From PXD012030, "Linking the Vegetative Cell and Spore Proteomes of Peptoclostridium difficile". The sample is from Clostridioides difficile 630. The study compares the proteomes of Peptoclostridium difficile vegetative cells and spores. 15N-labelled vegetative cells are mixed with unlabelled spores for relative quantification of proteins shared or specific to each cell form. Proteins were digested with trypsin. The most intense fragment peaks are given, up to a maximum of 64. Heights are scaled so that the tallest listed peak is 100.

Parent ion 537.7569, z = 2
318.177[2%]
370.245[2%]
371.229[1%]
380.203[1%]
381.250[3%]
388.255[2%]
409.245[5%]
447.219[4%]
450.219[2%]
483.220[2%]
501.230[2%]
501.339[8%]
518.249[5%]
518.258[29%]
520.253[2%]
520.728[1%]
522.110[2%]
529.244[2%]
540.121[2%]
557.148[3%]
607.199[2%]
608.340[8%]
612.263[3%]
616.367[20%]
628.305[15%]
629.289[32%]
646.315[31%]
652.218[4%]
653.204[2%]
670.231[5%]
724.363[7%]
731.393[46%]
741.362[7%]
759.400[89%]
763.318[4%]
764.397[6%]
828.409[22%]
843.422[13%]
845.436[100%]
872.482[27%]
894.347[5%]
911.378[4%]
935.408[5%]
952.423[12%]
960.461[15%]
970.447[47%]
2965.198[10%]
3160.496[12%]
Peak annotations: 388.26 [y3+ +QIK], 501.34 [y4+ +I], 616.37 [y5+ +D], 731.39 [y6+ +D], 845.44 [y7+ +N], 960.46 [y8+ +D], 370.25 [y3-H2O+], 371.23 [y3-NH3+], 828.41 [y7-NH3+], 557.15 [b5-NH3+], 670.23 [b6-NH3+], 911.38 [b8-NH3+], 529.24 [p-NH3++]
Assignment: NDNDDIQIK
Probability: 99%
Molecular formula: C43H71N13O19 | Calculated monoisotopic mass: 1073.4989 Da | Precursor mass error: +0.3 ppm | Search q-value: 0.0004 | Organism: Clostridioides difficile | Measured neutral mass: 1073.499 Da